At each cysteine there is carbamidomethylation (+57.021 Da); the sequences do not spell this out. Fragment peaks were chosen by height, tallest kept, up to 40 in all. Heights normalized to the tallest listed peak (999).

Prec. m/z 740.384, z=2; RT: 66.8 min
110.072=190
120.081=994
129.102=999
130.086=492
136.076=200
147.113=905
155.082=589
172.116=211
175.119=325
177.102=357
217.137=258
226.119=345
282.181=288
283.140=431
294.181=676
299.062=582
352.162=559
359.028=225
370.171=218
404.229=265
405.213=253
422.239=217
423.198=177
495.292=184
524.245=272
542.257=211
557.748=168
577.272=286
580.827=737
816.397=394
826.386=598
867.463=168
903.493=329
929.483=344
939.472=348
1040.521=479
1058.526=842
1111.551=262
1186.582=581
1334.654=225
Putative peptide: GFDTRPAALEQFK
Probability: 0.99
Competing matches: none found
Modified residues: none; Calculated monoisotopic mass: 1478.7518 Da; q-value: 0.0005; Stretches of unproven order: G1-D3, T4-R5, P6-A8
Annotation: 120.081: Imm-F; 129.102: y1-H2O+; 130.086: y1-NH3+; 147.113: y1+; 177.102: a2+; 294.181: y2+; 404.229: y3-H2O+; 405.213: y3-NH3+; 422.239: y3+; 577.272: b5+; 580.827: y10++; 816.397: b8+; 903.493: y8+; 929.483: b9+; 1040.521: b10-H2O+; 1058.526: b10+; 1186.582: b11+

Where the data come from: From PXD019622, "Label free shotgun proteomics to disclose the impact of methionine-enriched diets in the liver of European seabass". Source species: Dicentrarchus labrax. The sample: material: liver; time: 85 days of feeding. Protease for the digest: trypsin. Source instrument: Q Exactive.